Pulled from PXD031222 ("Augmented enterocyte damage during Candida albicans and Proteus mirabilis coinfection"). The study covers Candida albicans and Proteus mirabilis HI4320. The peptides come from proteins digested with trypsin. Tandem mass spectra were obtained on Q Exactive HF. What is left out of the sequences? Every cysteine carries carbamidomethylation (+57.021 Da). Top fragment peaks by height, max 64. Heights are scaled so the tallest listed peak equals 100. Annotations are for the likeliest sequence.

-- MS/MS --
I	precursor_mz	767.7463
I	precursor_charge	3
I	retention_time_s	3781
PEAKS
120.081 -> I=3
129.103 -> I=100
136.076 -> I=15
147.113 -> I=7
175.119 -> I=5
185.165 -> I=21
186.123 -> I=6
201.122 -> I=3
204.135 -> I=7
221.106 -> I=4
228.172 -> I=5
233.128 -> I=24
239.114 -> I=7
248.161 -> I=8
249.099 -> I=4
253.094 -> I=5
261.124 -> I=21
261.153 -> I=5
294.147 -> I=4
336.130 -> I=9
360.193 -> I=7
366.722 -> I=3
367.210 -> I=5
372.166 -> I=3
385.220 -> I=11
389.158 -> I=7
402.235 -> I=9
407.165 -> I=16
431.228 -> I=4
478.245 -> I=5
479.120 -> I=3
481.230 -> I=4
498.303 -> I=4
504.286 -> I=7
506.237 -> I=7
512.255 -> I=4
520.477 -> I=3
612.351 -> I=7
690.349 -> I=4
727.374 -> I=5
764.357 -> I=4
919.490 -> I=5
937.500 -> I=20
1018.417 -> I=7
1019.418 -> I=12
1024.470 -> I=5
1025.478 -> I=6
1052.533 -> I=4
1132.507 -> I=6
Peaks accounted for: 129.103 (y1-H2O); 136.076 (imm(Y)); 147.113 (y1); 185.165 (a2); 248.161 (y2); 360.193 (int. PYV); 367.210 (y3-H2O); 385.220 (y3); 498.303 (y4); 612.351 (y5); 727.374 (y6); 919.490 (y8-H2O); 937.500 (y8); 1052.533 (y9)
Candidates, best first:
1. LVKPYVGGYSGKDPLDNLHTK [90%]
Chemical formula: C105H165N27O31
Error: +0.3 ppm
Bonds covered: 8 of 20
Protein match: Periplasmic oligopeptide-binding protein OppA (oppA, B4EXB0)
Residues: 518-538
Taxon: Proteus mirabilis
Measured neutral mass: 2300.217 Da
Order taken from the database: L1-K12, P14-L15